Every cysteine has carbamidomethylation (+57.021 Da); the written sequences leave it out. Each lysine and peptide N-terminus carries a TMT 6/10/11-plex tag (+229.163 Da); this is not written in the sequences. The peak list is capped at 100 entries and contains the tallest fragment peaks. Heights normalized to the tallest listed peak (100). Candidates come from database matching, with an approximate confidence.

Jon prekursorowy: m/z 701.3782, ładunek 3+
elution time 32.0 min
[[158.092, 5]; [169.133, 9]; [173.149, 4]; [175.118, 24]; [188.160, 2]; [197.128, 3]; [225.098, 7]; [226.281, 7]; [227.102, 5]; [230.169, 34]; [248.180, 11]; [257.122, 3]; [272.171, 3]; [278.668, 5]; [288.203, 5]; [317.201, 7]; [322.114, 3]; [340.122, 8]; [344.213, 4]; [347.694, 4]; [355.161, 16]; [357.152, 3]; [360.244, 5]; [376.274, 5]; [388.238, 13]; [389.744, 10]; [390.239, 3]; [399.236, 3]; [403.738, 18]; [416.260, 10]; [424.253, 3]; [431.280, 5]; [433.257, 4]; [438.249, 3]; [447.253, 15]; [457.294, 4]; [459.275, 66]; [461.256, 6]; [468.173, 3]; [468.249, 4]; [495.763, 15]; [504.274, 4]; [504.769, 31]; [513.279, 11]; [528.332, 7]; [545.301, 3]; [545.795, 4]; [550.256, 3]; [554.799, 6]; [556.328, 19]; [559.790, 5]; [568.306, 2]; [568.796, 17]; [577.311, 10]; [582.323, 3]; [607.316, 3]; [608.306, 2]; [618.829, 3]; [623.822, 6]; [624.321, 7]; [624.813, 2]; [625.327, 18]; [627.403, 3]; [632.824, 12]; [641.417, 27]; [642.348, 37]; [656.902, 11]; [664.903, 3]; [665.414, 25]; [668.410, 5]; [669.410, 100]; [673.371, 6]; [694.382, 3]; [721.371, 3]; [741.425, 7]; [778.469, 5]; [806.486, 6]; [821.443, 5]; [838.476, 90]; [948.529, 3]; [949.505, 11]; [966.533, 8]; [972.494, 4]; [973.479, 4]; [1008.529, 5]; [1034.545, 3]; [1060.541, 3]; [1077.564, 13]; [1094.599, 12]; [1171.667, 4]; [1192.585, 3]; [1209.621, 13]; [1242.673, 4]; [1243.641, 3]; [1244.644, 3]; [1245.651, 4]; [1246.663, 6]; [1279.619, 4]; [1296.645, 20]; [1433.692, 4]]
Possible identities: {"SAAPLHSDQQPVPEQLR": "99%"}
Formula: C88[13C]4H149N26[15N]O29 | Precursor mass error: +0.4 ppm | Explained intensity: 76% | Backbone bonds with an ion: 16 of 16 | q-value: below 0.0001 | Order not shown by the fragments: none
Fragment ions: 158.092 -> y1-NH3 | 169.133 -> int(PV-CO) | 175.118 -> y1 | 197.128 -> int(PV) | 225.098 -> int(HS) | 227.102 -> int(PE) | 230.169 -> intact tag | 257.122 -> int(QQ) | 288.203 -> y2 | 317.201 -> b1 | 322.114 -> int(HSD-H2O) | 340.122 -> int(HSD) | 355.161 -> int(PEQ) | 360.244 -> a2 | 388.238 -> b2 | 399.236 -> y3-NH3 | 403.738 -> b6++ | 416.260 -> y3 | 431.280 -> a3 | 438.249 -> b7-H2O++ | 447.253 -> b7++ | 459.275 -> b3 | 495.763 -> b8-H2O++ | 504.769 -> b8++ | 528.332 -> a4 | 545.301 -> y4 | 550.256 -> int(PLHSD) | 556.328 -> b4 | 559.790 -> b9-H2O++ | 568.796 -> b9++ | 623.822 -> b10-H2O++ | 624.321 -> b10-H2O++ iso1 | 625.327 -> y5-NH3 | 632.824 -> b10++ | 641.417 -> a5 | 642.348 -> y5 | 669.410 -> b5 | 741.425 -> y6 | 821.443 -> y7-NH3 | 838.476 -> y7 | 948.529 -> y8-H2O | 949.505 -> y8-NH3 | 966.533 -> y8 | 1008.529 -> b8 | 1077.564 -> y9-NH3 | 1094.599 -> y9 | 1192.585 -> y10-NH3 | 1209.621 -> y10 | 1279.619 -> y11-NH3 | 1296.645 -> y11 | 1433.692 -> y12

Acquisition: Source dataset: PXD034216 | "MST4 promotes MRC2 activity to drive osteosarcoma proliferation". The sample derives from Homo sapiens. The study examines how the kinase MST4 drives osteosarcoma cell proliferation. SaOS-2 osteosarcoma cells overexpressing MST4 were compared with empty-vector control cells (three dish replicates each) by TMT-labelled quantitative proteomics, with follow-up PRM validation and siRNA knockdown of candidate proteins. Sample details: strain: SaOS-2; material: osteosarcoma cells; tmt mix: MST4 overexpression and empty vector control, three replicates each. Proteolysis: trypsin. MS2 spectra: HCD, acquired on Orbitrap Fusion.